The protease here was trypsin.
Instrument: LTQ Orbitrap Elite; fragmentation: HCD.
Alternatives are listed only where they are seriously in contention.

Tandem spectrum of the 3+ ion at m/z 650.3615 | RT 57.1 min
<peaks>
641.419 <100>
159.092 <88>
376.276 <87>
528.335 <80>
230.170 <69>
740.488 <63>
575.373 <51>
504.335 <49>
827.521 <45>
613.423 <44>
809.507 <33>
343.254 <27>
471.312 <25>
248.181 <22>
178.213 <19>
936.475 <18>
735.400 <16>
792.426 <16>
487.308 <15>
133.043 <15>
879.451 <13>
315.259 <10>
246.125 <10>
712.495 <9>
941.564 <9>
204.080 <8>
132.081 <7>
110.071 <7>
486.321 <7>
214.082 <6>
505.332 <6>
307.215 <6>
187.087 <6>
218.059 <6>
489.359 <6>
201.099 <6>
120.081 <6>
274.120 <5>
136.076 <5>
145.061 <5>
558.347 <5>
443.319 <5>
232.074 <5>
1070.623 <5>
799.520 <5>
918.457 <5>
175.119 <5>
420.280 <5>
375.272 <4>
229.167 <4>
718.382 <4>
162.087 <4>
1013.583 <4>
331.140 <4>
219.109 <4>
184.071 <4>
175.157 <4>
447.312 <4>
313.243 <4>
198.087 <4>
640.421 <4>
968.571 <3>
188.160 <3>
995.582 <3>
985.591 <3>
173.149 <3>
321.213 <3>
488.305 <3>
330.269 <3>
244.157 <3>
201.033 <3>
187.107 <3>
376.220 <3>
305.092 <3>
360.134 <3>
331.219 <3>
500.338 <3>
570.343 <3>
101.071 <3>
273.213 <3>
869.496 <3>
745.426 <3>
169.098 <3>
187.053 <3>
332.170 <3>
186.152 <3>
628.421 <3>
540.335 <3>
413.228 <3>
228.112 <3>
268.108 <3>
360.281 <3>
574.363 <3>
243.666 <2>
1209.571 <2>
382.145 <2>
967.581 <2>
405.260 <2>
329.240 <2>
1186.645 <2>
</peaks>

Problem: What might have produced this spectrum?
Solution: [+229.1629]-LQGIVSWGSGC[+57.0215]AQK[+229.1629] (99%)

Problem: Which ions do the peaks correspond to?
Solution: 101.07 -> imm(Q), 133.04 -> imm(C(cam)), 145.06 -> internal-GS, 159.09 -> imm(W), 169.10 -> internal-VS-H2O, 187.11 -> internal-VS, 204.08 -> internal-C[+57.0215]A-CO, 218.06 -> internal-GC[+57.0215], 230.17 -> whole tag, 232.07 -> internal-C[+57.0215]A, 244.16 -> y2-NH3²⁺, 246.13 -> internal-SW-CO, 274.12 -> internal-SW, 305.09 -> internal-SGC[+57.0215], 315.26 -> a1, 331.14 -> internal-SWG, 343.25 -> b1, 360.13 -> internal-C[+57.0215]AQ, 376.28 -> y1, 443.32 -> a2, 471.31 -> b2, 486.32 -> y2-H2O, 487.31 -> y2-NH3, 500.34 -> a3, 504.34 -> y2, 528.34 -> b3, 558.35 -> y3-NH3, 575.37 -> y3, 613.42 -> a4, 641.42 -> b4, 712.50 -> a5, 718.38 -> y4-NH3, 735.40 -> y4, 740.49 -> b5, 792.43 -> y5, 799.52 -> a6, 809.51 -> b6-H2O, 827.52 -> b6, 879.45 -> y6, 918.46 -> y7-H2O, 936.48 -> y7, 995.58 -> b7-H2O, 1070.62 -> b8

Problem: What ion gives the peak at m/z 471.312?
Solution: The peak at m/z 471.312 is b2: the first 2 residues (LQ), charge 1+.

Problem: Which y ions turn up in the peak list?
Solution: y1, y2, y3, y4, y5, y6 and y7.

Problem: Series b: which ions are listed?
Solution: b1, b2, b3, b4, b5, b6 and b8.

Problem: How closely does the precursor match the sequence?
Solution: The calculated value is m/z 650.3608, and the resulting error is +1.1 ppm.